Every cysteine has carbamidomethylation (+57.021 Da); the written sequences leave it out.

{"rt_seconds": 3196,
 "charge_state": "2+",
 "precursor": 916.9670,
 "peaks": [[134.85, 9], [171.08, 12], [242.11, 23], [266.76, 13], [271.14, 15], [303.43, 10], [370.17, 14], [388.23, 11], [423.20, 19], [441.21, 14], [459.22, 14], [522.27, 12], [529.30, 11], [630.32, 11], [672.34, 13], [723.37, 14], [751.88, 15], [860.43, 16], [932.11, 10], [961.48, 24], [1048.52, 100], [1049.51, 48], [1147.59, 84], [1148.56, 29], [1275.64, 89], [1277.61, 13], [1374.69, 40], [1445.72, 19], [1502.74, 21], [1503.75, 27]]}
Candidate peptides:
- STAAGAVQVSTSTHFAAAR 99%
Chemical formula: C77H125N25O27; Precursor error: +1.0 ppm; Intensity explained: 75%; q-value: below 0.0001; Residues whose order the peaks leave open: S1-A4, S12-T13, H14-F15, A16-R19
Peak annotations: 1048.52 = y10; 1275.64 = y12; 1147.59 = y11; 1374.69 = y13; 1503.75 = y15 M+1; 961.48 = y9; 242.11 = b3-H2O; 1502.74 = y15; 1445.72 = b15; 860.43 = y8; 271.14 = int. AAGA; 751.88 = y15 2+; 723.37 = y14 2+; 370.17 = b5-H2O; 441.21 = b6-H2O; 459.22 = b6; 672.34 = y6; 171.08 = b2-H2O; 388.23 = y4

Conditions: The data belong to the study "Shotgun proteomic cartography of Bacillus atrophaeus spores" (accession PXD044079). Sample: Bacillus atrophaeus ATCC 9372. The sample: strain: ATCC 9372; material: spores; extract: SDS-PAGE single band, trypsin digest. Protein cleavage by trypsin. What were the spectra measured on? Q Exactive HF.